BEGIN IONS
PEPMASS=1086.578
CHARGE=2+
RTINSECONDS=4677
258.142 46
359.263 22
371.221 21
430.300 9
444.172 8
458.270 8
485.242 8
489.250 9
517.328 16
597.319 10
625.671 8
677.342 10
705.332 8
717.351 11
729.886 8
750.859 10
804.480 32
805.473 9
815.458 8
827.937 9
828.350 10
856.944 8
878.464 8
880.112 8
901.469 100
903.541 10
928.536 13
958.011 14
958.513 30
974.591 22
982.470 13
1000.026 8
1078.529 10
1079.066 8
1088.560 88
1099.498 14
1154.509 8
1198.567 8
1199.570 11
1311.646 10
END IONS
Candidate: SAVLPEMENQVAVSSLSAVIK
Match confidence: secure, 99%
Modified residues: none; Elemental formula: C94H162N24O32S; Theoretical neutral mass: 2171.1508 Da; Matched intensity: 55%; Bonds covered: 10 of 20; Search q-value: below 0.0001; Source protein: DNA mismatch repair protein Msh2 (MSH2, P43246); Taxon: Homo sapiens; Termini: one end was not made by the enzyme
Assignments: y3 359.26 | y4 430.30 | y5 517.33 | y8 804.48 | y9 903.54 | y10 974.59 | y17^2 901.47 | y18^2 958.01 | b3 258.14 | b4 371.22 | b6 597.32 | b10 1099.50 | b11 1198.57 | y18^2 M+1 958.51 | b11 M+1 1199.57

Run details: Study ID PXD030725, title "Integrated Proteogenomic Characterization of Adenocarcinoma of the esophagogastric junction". Source organism: Homo sapiens. Sample details: material: esophagogastric junction tissue. Proteolytic enzyme: trypsin. What were the spectra measured on? autoflex.